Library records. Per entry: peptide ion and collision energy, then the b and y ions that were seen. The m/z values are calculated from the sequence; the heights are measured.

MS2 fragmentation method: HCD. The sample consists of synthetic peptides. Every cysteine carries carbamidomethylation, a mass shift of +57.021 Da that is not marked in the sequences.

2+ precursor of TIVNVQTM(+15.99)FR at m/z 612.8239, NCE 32
mz 175.119 height 6 assignment y1,
mz 215.139 height 100 assignment b2,
mz 314.207 height 13 assignment b3,
mz 322.187 height 7 assignment y2,
mz 399.202 height 2 assignment y6++,
mz 428.250 height 10 assignment b4,
mz 456.224 height 2 assignment y7++,
mz 469.223 height 6 assignment y3,
mz 505.758 height 2 assignment y8++,
mz 527.319 height 5 assignment b5,
mz 570.270 height 30 assignment y4,
mz 698.329 height 62 assignment y5,
mz 797.397 height 36 assignment y6,
mz 911.440 height 64 assignment y7,
mz 1010.509 height 70 assignment y8

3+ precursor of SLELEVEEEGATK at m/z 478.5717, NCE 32
mz 147.113 height 21 assignment y1,
mz 201.123 height 99 assignment b2,
mz 248.160 height 9 assignment y2,
mz 330.166 height 100 assignment b3,
mz 376.219 height 25 assignment y4,
mz 443.250 height 47 assignment b4,
mz 505.262 height 19 assignment y5,
mz 572.293 height 51 assignment b5,
mz 634.304 height 27 assignment y6,
mz 671.361 height 16 assignment b6,
mz 763.347 height 22 assignment y7,
mz 800.404 height 4 assignment b7,
mz 862.415 height 6 assignment y8

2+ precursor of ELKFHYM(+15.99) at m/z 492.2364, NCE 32
mz 166.053 height 100 assignment y1,
mz 243.134 height 5 assignment b2,
mz 329.117 height 68 assignment y2,
mz 371.173 height 19 assignment y5++,
mz 371.229 height 1 assignment b3,
mz 409.713 height 10 assignment b6++,
mz 427.715 height 14 assignment y6++,
mz 466.175 height 32 assignment y3,
mz 518.297 height 4 assignment b4,
mz 613.244 height 43 assignment y4,
mz 655.356 height 13 assignment b5,
mz 741.339 height 44 assignment y5,
mz 818.420 height 8 assignment b6

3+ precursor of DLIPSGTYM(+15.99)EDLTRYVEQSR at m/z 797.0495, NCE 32
mz 175.119 height 10 assignment y1,
mz 229.118 height 43 assignment b2,
mz 342.202 height 4 assignment b3,
mz 390.210 height 4 assignment y3,
mz 576.312 height 14 assignment y9++,
mz 633.826 height 4 assignment y10++,
mz 698.347 height 4 assignment y11++,
mz 771.865 height 6 assignment y12++,
mz 781.384 height 6 assignment y6,
mz 853.396 height 6 assignment y13++,
mz 903.920 height 4 assignment y14++,
mz 932.431 height 19 assignment y15++,
mz 975.947 height 29 assignment y16++,
mz 1024.473 height 100 assignment y17++,
mz 1151.617 height 4 assignment y9,
mz 1266.644 height 3 assignment y10

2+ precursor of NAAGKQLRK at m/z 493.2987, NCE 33
mz 147.113 height 16 assignment y1,
mz 186.087 height 66 assignment b2,
mz 257.124 height 23 assignment b3,
mz 303.214 height 7 assignment y2,
mz 314.146 height 3 assignment b4,
mz 365.240 height 21 assignment y6++,
mz 400.759 height 78 assignment y7++,
mz 420.246 height 8 assignment b8++,
mz 436.277 height 49 assignment y8++,
mz 544.357 height 48 assignment y4,
mz 570.299 height 3 assignment b6,
mz 729.473 height 100 assignment y6,
mz 800.510 height 95 assignment y7,
mz 871.547 height 10 assignment y8

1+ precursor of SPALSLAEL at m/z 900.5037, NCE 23
mz 256.129 height 8 assignment b3,
mz 261.145 height 2 assignment y2,
mz 332.182 height 2 assignment y3,
mz 369.213 height 23 assignment b4,
mz 445.266 height 2 assignment y4,
mz 456.245 height 25 assignment b5,
mz 532.298 height 12 assignment y5,
mz 569.329 height 41 assignment b6,
mz 640.366 height 86 assignment b7,
mz 645.382 height 8 assignment y6,
mz 716.419 height 2 assignment y7,
mz 769.409 height 100 assignment b8,
mz 813.472 height 1 assignment y8

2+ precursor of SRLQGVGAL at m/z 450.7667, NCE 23
mz 132.102 height 56 assignment y1,
mz 203.139 height 16 assignment y2,
mz 244.140 height 2 assignment b2,
mz 260.160 height 16 assignment y3,
mz 321.190 height 2 assignment b6++,
mz 349.701 height 9 assignment b7++,
mz 357.224 height 2 assignment b3,
mz 359.229 height 1 assignment y4,
mz 385.219 height 22 assignment b8++,
mz 416.250 height 5 assignment y5,
mz 485.283 height 15 assignment b4,
mz 542.305 height 7 assignment b5,
mz 641.373 height 57 assignment b6,
mz 657.393 height 2 assignment y7,
mz 698.394 height 51 assignment b7,
mz 769.432 height 100 assignment b8

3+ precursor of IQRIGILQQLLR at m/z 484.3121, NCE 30
mz 175.119 height 19 assignment y1,
mz 242.150 height 11 assignment b2,
mz 256.171 height 5 assignment b4++,
mz 284.682 height 6 assignment b5++,
mz 288.203 height 16 assignment y2,
mz 329.206 height 3 assignment y5++,
mz 341.224 height 7 assignment b6++,
mz 385.748 height 2 assignment y6++,
mz 397.766 height 3 assignment b7++,
mz 398.251 height 8 assignment b3,
mz 401.287 height 32 assignment y3,
mz 461.795 height 4 assignment b8++,
mz 511.335 height 10 assignment b4,
mz 525.825 height 2 assignment b9++,
mz 529.346 height 81 assignment y4,
mz 568.357 height 44 assignment b5,
mz 605.393 height 21 assignment y10++,
mz 657.404 height 74 assignment y5,
mz 669.422 height 54 assignment y11++,
mz 681.441 height 100 assignment b6,
mz 770.488 height 22 assignment y6,
mz 794.525 height 32 assignment b7,
mz 922.583 height 8 assignment b8,
mz 940.594 height 2 assignment y8,
mz 1050.642 height 2 assignment b9

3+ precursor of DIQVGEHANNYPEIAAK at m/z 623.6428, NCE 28
mz 147.113 height 11 assignment y1,
mz 218.150 height 9 assignment y2,
mz 229.118 height 37 assignment b2,
mz 289.187 height 16 assignment y3,
mz 314.687 height 10 assignment y6++,
mz 357.177 height 38 assignment b3,
mz 396.219 height 2 assignment y7++,
mz 402.271 height 9 assignment y4,
mz 456.245 height 6 assignment b4,
mz 531.314 height 6 assignment y5,
mz 539.749 height 2 assignment b10++,
mz 614.309 height 20 assignment y11++,
mz 621.281 height 2 assignment b11++,
mz 628.366 height 61 assignment y6,
mz 678.831 height 5 assignment y12++,
mz 707.341 height 68 assignment y13++,
mz 756.876 height 100 assignment y14++,
mz 791.430 height 10 assignment y7,
mz 820.905 height 71 assignment y15++,
mz 905.473 height 7 assignment y8,
mz 964.448 height 2 assignment b9,
mz 1019.516 height 8 assignment y9,
mz 1078.491 height 7 assignment b10,
mz 1090.553 height 7 assignment y10

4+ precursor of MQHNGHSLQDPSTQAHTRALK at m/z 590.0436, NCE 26
mz 147.113 height 6 assignment y1,
mz 260.106 height 19 assignment b2,
mz 353.148 height 9 assignment b6++,
mz 363.224 height 3 assignment y6++,
mz 396.664 height 14 assignment b7++,
mz 397.165 height 9 assignment b3,
mz 398.743 height 2 assignment y7++,
mz 403.895 height 3 assignment y11+++,
mz 453.206 height 12 assignment b8++,
mz 513.296 height 3 assignment y9++,
mz 517.235 height 11 assignment b9++,
mz 556.812 height 2 assignment y10++,
mz 574.749 height 32 assignment b10++,
mz 588.383 height 5 assignment y5,
mz 590.597 height 8 assignment b16+++,
mz 597.315 height 2 assignment y16+++,
mz 605.339 height 77 assignment y11++,
mz 654.336 height 17 assignment y18+++,
mz 662.852 height 18 assignment y12++,
mz 676.314 height 2 assignment b18+++,
mz 700.023 height 100 assignment y19+++,
mz 705.289 height 6 assignment b6,
mz 725.442 height 5 assignment y6,
mz 726.881 height 21 assignment y13++,
mz 737.687 height 6 assignment b20+++,
mz 742.709 height 10 assignment y20+++,
mz 781.344 height 3 assignment b14++,
mz 783.423 height 6 assignment y14++,
mz 796.479 height 4 assignment y7,
mz 816.863 height 3 assignment b15++,
mz 826.939 height 18 assignment y15++,
mz 923.980 height 2 assignment y17++,
mz 981.001 height 2 assignment y18++,
mz 1148.490 height 2 assignment b10

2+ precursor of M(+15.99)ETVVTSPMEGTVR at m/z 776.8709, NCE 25
mz 175.119 height 6 assignment y1,
mz 277.085 height 50 assignment b2,
mz 378.133 height 33 assignment b3,
mz 432.257 height 10 assignment y4,
mz 477.201 height 27 assignment b4,
mz 576.270 height 27 assignment b5,
mz 677.317 height 11 assignment b6,
mz 789.392 height 53 assignment y7,
mz 876.424 height 43 assignment y8,
mz 977.472 height 100 assignment y9,
mz 1076.541 height 79 assignment y10,
mz 1175.609 height 23 assignment y11,
mz 1276.657 height 19 assignment y12

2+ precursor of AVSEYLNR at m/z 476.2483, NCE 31
mz 171.113 height 21 assignment b2,
mz 175.119 height 7 assignment y1,
mz 258.145 height 3 assignment b3,
mz 289.162 height 5 assignment y2,
mz 402.246 height 10 assignment y3,
mz 565.309 height 33 assignment y4,
mz 694.352 height 11 assignment y5,
mz 781.384 height 100 assignment y6,
mz 880.452 height 1 assignment y7